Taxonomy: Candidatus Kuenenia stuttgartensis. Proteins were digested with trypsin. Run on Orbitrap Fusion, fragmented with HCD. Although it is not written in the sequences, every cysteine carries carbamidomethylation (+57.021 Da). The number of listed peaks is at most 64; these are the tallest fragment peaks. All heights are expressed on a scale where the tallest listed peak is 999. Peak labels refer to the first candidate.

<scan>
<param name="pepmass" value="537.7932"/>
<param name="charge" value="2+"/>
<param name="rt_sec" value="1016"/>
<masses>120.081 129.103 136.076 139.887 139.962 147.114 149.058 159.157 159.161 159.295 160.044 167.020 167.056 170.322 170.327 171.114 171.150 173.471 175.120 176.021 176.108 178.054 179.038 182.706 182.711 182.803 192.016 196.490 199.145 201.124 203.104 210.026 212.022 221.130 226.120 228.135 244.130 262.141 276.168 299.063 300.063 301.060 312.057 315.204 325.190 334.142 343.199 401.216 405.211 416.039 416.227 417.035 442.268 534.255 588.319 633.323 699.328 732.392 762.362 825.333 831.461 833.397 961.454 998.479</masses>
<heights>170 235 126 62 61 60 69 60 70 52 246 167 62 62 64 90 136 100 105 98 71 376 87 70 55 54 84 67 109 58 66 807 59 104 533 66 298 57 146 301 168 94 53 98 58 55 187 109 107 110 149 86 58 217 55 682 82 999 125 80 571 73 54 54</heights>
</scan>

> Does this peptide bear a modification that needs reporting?
Negative.

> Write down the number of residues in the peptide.
Number of residues: 10.

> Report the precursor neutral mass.
1073.572 Da, the result of (m/z minus 1.00728) times 2.

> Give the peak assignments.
{"y1+ +R": 175.12, "y2+ +T": 276.17, "y3+ +E": 405.21, "y4+ +E": 534.26, "y5+ +V": 633.32, "y6+ +V": 732.39, "y7+ +V": 831.46, "b3+ +GSV": 244.13, "b4+ +V": 343.20, "b5+ +V": 442.27, "b3-H2O+": 226.12, "b4-H2O+": 325.19, "a4+": 315.20, "internal VV-CO": 171.15, "internal VV": 199.15}

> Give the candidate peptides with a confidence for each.
1) GSVVVVEETR (very high, 99%)

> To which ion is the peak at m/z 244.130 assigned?
The peak at m/z 244.130 is b3+: the first 3 residues (GSV), charge 1+.

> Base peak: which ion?
The peak at m/z 732.392 is assigned to y6+, which represents the last 6 residues (VVEETR), charge 1+.

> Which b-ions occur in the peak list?
b3, b4 and b5.